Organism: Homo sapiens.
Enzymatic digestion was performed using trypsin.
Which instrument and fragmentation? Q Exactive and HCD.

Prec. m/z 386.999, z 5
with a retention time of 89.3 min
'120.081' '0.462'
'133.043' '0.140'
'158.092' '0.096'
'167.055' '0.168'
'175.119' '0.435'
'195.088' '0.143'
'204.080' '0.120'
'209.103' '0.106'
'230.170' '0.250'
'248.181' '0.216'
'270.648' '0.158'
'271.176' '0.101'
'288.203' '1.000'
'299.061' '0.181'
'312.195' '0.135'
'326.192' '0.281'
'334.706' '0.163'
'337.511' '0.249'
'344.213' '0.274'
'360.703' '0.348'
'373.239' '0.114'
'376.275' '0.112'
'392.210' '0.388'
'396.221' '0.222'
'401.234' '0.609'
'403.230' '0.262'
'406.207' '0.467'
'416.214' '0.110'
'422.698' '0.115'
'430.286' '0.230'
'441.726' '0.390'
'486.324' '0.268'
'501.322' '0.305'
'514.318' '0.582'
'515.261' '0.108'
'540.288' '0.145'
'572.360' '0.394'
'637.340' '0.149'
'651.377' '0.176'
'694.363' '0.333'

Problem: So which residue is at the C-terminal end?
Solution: Arginine [R].

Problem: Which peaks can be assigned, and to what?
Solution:
* 175.119 = y1 +R
* 288.203 = y2 +L
* 403.230 = y3 +D
* 540.288 = y4 +H
* 270.648 = y4++
* 637.340 = y5 +P
* 694.363 = y6 +G
* 416.214 = y7++ +H
* 344.213 = b1 +(+229.16)-N
* 401.234 = b2 +G
* 514.318 = b3 +L
* 651.377 = b4 +H
* 326.192 = b4++
* 406.207 = b5++ +C(+57.02)
* 441.726 = b6++ +A
* 515.261 = b7++ +F
* 158.092 = y1-NH3
* 271.176 = y2-NH3
* 373.239 = a2
* 486.324 = a3
* 195.088 = internal HG
* 209.103 = internal AH
* 120.081 = immonium F
* 133.043 = immonium C(cam)
* 230.170 = intact tag

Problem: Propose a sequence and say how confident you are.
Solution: {"(+229.16)-NGLHC(+57.02)AFAHGPHDLR": 0.99}

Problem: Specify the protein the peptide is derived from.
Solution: RING finger protein unkempt homolog (UNK, Q9C0B0), residues 143 to 157.

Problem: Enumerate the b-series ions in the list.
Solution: b1, b2, b3, b4, b5, b6 and b7.

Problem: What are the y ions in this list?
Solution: y1, y2, y3, y4, y5, y6 and y7.

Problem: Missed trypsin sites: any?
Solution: None.